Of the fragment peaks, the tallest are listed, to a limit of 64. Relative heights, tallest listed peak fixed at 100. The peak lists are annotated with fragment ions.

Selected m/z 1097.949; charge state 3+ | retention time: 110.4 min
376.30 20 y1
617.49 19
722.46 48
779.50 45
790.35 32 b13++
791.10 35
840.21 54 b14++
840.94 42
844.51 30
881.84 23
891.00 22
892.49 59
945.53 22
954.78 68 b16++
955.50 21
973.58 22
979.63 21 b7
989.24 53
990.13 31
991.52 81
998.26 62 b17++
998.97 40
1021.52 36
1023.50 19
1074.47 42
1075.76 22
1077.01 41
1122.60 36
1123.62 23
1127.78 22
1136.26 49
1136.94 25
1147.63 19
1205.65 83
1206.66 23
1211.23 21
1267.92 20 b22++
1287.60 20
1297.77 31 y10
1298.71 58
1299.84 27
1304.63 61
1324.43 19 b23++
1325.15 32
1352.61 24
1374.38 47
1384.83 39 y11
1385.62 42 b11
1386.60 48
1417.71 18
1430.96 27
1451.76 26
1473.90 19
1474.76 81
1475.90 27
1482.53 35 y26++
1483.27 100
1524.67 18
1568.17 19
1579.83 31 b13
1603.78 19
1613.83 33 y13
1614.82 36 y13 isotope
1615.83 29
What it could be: {"(tmt)-VPSGFYVGSYVHGVTQSPSLQNLVLGK(tmt)": "90%"}
Mods: a TMT 6/10/11-plex tag on the N-terminus and a TMT 6/10/11-plex tag on K27
Chemical formula: C146[13C]8H241N35[15N]2O42
Calculated mass: 3290.8069 Da
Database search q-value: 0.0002
From protein: Elongation factor Ts, mitochondrial (Tsfm, Q9CZR8)
Residues: 206-232
Species: Mus musculus
Measured neutral mass: 3290.825 Da
Stretches of unproven order: P2-V7, G8-V11, H12-G13, T15-Q16, P18-N22, V24-G26

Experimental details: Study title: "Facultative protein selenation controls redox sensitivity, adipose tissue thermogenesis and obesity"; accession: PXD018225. Species: Mus musculus. Proteins were digested with trypsin. Acquired on LTQ Orbitrap Velos with CID. Expect fragment mass errors of up to 0.5 m/z.